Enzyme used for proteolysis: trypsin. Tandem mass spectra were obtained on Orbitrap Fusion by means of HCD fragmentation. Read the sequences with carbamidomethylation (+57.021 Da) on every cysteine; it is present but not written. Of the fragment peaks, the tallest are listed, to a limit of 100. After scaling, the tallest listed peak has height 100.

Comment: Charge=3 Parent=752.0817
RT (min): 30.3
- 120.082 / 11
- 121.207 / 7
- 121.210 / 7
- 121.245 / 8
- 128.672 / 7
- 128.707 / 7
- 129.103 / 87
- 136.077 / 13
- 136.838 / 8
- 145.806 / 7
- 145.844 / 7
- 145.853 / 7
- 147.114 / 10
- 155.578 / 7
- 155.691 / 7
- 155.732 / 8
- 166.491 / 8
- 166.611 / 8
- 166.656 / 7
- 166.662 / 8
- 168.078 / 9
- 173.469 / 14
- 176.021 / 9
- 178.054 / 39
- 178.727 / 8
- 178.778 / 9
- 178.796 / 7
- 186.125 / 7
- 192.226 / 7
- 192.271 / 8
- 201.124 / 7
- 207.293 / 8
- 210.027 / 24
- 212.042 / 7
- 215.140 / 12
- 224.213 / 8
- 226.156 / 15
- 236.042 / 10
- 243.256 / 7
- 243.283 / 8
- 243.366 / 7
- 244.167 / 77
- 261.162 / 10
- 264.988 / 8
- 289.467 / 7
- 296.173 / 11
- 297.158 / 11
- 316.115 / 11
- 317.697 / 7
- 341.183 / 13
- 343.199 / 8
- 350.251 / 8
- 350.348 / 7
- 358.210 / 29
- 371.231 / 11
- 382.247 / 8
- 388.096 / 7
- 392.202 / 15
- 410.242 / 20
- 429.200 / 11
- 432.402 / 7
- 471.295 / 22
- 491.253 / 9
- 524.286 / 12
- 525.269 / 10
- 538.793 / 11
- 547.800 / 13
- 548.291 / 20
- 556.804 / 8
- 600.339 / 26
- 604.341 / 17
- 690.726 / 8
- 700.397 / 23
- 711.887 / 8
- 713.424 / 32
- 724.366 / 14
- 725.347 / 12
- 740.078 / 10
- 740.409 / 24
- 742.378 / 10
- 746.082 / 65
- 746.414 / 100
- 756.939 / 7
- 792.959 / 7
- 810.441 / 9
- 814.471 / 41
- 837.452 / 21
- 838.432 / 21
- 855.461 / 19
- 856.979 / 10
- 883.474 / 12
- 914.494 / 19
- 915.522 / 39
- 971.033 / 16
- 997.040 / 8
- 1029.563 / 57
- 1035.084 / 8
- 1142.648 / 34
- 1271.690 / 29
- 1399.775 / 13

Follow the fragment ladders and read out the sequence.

Neutral precursor mass: 2253.223 Da, from m/z 752.0817 at charge 3+.

y series, read from the C-terminus, beginning at water plus a proton (19.018):
y1 147.114: +128.096 = K
y2 244.167: +97.053 = P
y3 358.210: +114.043 = N
y4 471.295: +113.085 = L/I
y5 600.339: +129.044 = E
y6 713.424: +113.085 = L/I
y7 814.471: +101.047 = T
y8 915.522: +101.051 = T
y9 1029.563: +114.041 = N
y10 1142.648: +113.085 = L/I
y11 1271.690: +129.042 = E
y12 1399.775: +128.085 = K
Intact peptide (MH+) less the final y ion: 854.46 = a gap of unknown composition

b ladder as read from the N-terminus, with a proton (1.007) as the base:
b 742.378: +741.371 = a gap of unknown composition
b 855.461: +113.083 = L/I

Result: <gap 741.371>LKELNTTLELNPK, incomplete where a mass is shown. Each L may be isoleucine.

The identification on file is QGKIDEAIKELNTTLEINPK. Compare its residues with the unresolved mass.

741.371 Da is QGKIDEA, whose residues add up to 741.366.
Peptide mass: 2253.222 Da (calculated).

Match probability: 99%
Marked peaks: 746.414: prec-NH3^3, 129.103: y1-H2O, 244.167: y2, 746.082: prec-H2O^3, 1029.563: y9, 814.471: y7, 915.522: y8, 1142.648: y10, 713.424: y6, 1271.690: y11, 358.210: y3, 600.339: y5, 700.397: y12^2, 471.295: y4, 838.432: b8-NH3, 837.452: b8-H2O, 410.242: b4-NH3, 548.291: b10-NH3^2, 855.461: b8, 914.494: y16^2, 604.341: b11-H2O^2, 971.033: y17^2, 226.156: y2-H2O, 724.366: b7-H2O, 547.800: b10-H2O^2, 341.183: y3-NH3, 1399.775: y12, 883.474: b16-H2O^2, 524.286: b5-H2O, 215.140: int TL, 725.347: b7-NH3, 371.231: int IKE, 429.200: int IDEA, 296.173: b3-H2O, 316.115: int DEA, 297.158: b3-NH3, 525.269: b5-NH3, 147.114: y1, 856.979: y15^2, 742.378: b7, 168.078: b2-H2O, 997.040: b18-H2O^2, 556.804: b10^2, 1035.084: y18^2, 711.887: b13-H2O^2, 186.125: int GK, 756.939: y13^2